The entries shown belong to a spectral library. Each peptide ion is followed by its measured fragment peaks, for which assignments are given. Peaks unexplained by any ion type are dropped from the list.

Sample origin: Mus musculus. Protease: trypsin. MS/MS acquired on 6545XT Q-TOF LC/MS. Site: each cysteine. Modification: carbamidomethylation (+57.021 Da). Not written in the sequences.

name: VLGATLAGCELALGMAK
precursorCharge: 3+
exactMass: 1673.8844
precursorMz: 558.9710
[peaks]
260.153: 63.5 = y5^2
295.665: 64.3 = y6^2
341.221: 63.3 = b4
352.215: 60.2 = y7^2
406.213: 98.4 = y4
519.296: 75.3 = y5
537.336: 68.7 = b6-H2O
552.265: 60.7 = y11-NH3^2
555.349: 63.6 = b6
590.335: 96.2 = y6
617.325: 60.9 = y12^2
703.406: 100.0 = y7
832.464: 70.3 = y8
954.458: 60.2 = b10-H2O
972.493: 62.4 = b10
Confidence: 95%